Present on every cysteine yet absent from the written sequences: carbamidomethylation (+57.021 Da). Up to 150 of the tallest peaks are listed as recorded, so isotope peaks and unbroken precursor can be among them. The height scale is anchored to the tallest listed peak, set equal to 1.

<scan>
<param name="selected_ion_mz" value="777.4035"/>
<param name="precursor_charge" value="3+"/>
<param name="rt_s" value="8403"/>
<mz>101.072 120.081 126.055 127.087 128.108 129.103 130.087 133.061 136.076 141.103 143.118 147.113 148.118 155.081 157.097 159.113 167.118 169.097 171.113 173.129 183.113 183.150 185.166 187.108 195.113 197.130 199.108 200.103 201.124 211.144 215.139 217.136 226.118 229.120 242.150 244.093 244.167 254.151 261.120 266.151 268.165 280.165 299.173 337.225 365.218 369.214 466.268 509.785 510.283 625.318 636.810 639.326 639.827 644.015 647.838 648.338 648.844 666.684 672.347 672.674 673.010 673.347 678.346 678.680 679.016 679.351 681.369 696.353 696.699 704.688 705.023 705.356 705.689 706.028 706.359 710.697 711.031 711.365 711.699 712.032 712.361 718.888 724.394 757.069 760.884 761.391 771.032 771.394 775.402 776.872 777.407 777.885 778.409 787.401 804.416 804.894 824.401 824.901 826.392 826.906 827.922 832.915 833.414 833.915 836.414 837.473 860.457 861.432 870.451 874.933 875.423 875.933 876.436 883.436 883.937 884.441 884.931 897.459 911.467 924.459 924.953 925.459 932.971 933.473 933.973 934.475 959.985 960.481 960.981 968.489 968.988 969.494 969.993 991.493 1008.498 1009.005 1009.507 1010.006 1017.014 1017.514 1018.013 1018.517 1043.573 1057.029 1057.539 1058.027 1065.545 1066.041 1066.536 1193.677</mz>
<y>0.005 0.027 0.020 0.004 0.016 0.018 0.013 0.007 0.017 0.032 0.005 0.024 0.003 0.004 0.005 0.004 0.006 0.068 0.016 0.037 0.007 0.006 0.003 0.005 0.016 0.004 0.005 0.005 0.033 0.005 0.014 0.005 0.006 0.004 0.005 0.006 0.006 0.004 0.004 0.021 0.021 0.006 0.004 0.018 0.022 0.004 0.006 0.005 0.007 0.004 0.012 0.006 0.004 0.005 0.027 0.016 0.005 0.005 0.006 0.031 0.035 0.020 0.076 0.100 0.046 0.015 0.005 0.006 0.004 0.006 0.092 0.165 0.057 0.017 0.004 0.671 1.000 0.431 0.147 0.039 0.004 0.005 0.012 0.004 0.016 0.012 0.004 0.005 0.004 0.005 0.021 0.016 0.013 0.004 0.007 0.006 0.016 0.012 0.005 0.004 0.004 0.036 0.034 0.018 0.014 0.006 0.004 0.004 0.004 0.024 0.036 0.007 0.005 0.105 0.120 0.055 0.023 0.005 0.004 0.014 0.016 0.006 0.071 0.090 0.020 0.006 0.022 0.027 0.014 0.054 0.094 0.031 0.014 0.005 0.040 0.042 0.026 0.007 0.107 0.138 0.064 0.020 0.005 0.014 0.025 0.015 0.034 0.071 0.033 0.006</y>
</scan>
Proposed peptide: VTPPAVTGSPEFERVFRAQQN [strong, 90%]
Mods: none
Theoretical neutral mass: 2329.1815 Da
Matched intensity: 78%
Neutral mass: 2329.189 Da
Order not fixed by the main ion series: V1-T2, G8-S9, P10-E11, F12-E13, R14-Q19
Peak identities:
mz,ion
133.061,y1
261.120,y2
509.785,y8^2
647.838,y10^2
760.884,y12^2
832.915,y14^2
883.436,y15^2
932.971,y16^2
968.489,y17^2
1017.014,y18^2
678.346,y18^3
1065.545,y19^2
710.697,y19^3
201.124,b2
466.268,b5
244.093,y2-17
639.326,y10-17^2
824.401,y14-17^2
924.459,y16-17^2
959.985,y17-17^2
1008.498,y18-17^2
1057.029,y19-17^2
183.113,b2-18
280.165,b3-18
775.402,b15-18^2
173.129,a2
771.394,precursor-18^3
777.407,precursor^3
101.072,immonium Q
120.081,immonium F
639.827,y10-17^2+i
648.338,y10^2+i
648.844,y10^2+2i
678.680,y18^3+i
679.016,y18^3+2i
679.351,y18^3+3i
711.031,y19^3+i
711.365,y19^3+2i
711.699,y19^3+3i
761.391,y12^2+i
824.901,y14-17^2+i
833.414,y14^2+i
833.915,y14^2+2i
883.937,y15^2+i
884.441,y15^2+2i
924.953,y16-17^2+i
925.459,y16-17^2+2i
933.473,y16^2+i
933.973,y16^2+2i
934.475,y16^2+3i
960.481,y17-17^2+i
960.981,y17-17^2+2i
968.988,y17^2+i
969.494,y17^2+2i
969.993,y17^2+3i
1009.005,y18-17^2+i
1009.507,y18-17^2+2i
1010.006,y18-17^2+3i
1017.514,y18^2+i
1018.013,y18^2+2i
1018.517,y18^2+3i
1057.539,y19-17^2+i
1066.041,y19^2+i
1066.536,y19^2+2i

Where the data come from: Species sampled: Homo sapiens. How were the ions fragmented? By HCD.